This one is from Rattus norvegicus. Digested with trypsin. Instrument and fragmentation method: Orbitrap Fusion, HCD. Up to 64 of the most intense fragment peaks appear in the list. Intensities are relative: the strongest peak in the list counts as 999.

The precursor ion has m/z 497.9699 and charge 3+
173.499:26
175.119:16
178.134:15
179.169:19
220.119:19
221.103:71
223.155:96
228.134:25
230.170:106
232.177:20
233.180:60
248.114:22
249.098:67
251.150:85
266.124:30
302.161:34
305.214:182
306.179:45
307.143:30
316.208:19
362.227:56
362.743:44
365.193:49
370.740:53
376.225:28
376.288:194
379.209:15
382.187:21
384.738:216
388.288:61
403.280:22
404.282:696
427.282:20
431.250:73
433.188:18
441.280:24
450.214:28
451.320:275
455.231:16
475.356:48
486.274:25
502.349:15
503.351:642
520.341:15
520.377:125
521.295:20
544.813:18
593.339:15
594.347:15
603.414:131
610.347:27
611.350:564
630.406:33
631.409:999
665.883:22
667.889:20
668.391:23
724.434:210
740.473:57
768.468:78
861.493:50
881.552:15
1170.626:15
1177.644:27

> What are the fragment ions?
223.155 is HL-CO internal; 228.134 is VQ internal; 251.150 is HL internal; 266.124 is QH internal; 305.214 is intact tag; 306.179 is y2++; 365.193 is VQH internal; 376.225 is b4-NH3++; 376.288 is a1; 379.209 is QHL internal; 384.738 is b4++; 404.282 is b1; 431.250 is y4++; 441.280 is b5++; 451.320 is y1; 475.356 is a2; 503.351 is b2; 521.295 is b6++; 544.813 is y6++; 593.339 is y2-H2O; 603.414 is a3; 611.350 is y2; 631.409 is b3; 724.434 is y3; 740.473 is a4; 768.468 is b4; 861.493 is y4; 881.552 is b5

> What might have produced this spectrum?
(+304.21)-VVQHLC(+57.02)K(+304.21) (high)

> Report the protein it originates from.
Protein THEM6 (Them6, Q5XIE1), residues 163 to 169.

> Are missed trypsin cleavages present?
Zero.

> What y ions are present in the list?
y1, y2, y3, y4 and y6.